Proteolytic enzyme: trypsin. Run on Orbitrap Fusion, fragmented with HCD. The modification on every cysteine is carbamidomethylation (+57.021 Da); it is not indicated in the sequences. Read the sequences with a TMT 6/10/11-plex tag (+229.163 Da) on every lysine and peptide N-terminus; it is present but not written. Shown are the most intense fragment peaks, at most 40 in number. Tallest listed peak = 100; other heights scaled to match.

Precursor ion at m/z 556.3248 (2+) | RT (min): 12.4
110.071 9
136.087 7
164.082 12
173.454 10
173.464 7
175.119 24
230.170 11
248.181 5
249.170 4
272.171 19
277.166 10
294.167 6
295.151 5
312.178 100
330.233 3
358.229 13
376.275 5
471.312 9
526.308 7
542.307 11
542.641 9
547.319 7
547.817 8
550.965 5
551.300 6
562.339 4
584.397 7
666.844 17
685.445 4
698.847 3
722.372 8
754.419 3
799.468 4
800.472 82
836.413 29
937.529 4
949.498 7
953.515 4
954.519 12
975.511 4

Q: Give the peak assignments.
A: {"175.12": "y1", "312.18": "y2", "754.42": "y6", "358.23": "b1", "471.31": "b2", "584.40": "b3", "685.45": "b4", "800.47": "b5", "937.53": "b6", "294.17": "y2-H2O", "295.15": "y2-NH3", "330.23": "a1", "547.32": "precursor-H2O++", "110.07": "immonium H", "230.17": "intact tag", "547.82": "precursor-H2O++ isotope"}

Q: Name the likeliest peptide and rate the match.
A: QIITDHR
Probability correct: 0.99

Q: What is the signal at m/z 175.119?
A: m/z 175.119 is identified as y1, representing the last residue (R), charge 1+.

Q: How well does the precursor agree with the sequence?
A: Theoretical m/z = 556.3247, thus error = +0.2 ppm.

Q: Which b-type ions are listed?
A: b1, b2, b3, b4, b5 and b6.